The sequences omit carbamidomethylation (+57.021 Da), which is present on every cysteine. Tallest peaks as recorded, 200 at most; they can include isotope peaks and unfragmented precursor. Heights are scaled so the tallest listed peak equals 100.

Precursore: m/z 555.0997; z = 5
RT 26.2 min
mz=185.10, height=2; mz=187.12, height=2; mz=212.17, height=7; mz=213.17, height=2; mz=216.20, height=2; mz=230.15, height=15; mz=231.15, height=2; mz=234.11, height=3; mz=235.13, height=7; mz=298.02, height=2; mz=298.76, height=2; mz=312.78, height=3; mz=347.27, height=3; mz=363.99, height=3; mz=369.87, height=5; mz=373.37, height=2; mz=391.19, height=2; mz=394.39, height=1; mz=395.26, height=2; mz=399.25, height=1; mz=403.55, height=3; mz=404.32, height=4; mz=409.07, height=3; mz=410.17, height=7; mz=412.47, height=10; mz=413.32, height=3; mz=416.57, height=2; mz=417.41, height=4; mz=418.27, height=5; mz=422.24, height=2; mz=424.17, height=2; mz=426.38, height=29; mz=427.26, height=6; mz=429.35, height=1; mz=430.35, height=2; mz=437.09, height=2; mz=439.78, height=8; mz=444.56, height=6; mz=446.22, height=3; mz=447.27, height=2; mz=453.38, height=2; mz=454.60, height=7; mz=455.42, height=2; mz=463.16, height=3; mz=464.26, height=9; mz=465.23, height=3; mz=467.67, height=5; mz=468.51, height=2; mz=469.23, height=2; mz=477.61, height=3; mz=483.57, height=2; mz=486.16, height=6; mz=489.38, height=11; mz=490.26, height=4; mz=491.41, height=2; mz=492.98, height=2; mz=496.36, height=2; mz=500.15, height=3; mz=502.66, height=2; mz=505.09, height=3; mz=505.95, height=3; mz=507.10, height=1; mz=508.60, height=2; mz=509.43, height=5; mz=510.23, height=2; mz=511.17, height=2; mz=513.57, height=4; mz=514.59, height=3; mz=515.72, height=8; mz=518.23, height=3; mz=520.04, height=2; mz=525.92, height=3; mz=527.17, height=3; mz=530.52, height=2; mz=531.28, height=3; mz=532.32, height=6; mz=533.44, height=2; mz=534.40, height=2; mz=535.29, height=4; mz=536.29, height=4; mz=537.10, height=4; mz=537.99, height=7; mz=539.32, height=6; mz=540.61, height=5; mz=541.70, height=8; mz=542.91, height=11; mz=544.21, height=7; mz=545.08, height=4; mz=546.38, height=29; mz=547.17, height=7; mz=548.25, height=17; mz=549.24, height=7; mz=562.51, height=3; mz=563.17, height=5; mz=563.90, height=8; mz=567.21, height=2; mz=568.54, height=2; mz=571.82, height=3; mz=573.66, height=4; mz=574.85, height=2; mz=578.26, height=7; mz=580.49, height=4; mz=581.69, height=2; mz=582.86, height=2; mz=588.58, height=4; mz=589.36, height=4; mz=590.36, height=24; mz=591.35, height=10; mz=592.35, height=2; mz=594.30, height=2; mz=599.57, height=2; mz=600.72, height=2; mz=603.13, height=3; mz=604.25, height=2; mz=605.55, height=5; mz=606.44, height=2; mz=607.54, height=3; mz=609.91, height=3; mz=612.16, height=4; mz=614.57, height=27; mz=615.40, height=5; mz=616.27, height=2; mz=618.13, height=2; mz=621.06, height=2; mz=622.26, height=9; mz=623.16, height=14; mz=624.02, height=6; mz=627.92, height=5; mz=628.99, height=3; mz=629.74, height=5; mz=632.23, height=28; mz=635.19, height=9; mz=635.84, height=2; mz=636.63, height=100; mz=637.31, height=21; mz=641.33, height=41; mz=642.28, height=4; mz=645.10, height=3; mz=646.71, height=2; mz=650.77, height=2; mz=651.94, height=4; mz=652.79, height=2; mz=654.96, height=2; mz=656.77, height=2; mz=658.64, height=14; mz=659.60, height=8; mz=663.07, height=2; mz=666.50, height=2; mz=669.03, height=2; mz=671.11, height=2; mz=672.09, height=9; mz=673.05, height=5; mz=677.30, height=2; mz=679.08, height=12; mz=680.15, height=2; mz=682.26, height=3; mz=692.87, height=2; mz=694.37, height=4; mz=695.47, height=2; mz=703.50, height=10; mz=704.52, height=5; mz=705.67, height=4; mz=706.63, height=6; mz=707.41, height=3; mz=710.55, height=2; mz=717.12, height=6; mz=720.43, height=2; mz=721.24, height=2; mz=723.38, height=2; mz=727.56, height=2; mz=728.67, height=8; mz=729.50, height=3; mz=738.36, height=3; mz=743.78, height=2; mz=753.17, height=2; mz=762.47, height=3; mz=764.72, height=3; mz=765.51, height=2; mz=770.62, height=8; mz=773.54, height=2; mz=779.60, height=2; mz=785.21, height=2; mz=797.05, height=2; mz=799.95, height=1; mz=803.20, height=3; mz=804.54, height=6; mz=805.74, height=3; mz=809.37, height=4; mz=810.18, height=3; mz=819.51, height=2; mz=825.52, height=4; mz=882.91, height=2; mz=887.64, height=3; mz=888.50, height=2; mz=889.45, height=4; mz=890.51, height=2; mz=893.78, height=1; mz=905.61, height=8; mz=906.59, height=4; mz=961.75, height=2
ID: TKPHCNIGTIGHIDHGKTTLTAAISK
Estimated confidence: very strong, 99%
Lower-ranked matches: none in contention
Mods: only the fixed ones
Matched intensity: 25%
Backbone bonds with an ion: 14 of 25
Source protein: Elongation factor Tu (tuf, U1G9Y4)
Position in protein: 9-34
Protein's organism: Cutibacterium granulosum
Precursor neutral mass: 2770.462 Da
Residues whose order the peaks leave open: T1-K2, P3-H4, C5-N6, T9-I13, H15-K17, I24-K26
Peak assignments: {"230.15": "b2+", "347.27": "y3+", "418.27": "y4+", "426.38": "b7++", "464.26": "b4+", "465.23": "b4+ iso1", "489.38": "y5+", "490.26": "y5+ iso1", "590.36": "y6+", "591.35": "y6+ iso1", "614.57": "y12++", "622.26": "y18+++", "623.16": "b17+++", "641.33": "y19+++", "672.09": "y13++", "679.08": "y20+++", "703.50": "y7+", "704.52": "y7+ iso1", "738.36": "b6+", "804.54": "y8+", "805.74": "y8+ iso1", "905.61": "y9+", "906.59": "y9+ iso1"}

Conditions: The specimen is from Cutibacterium granulosum DSM 20700. Cleaved with trypsin. Acquisition: CID on Orbitrap Fusion Lumos. Fragment masses are of low resolution, good to about 0.5 m/z.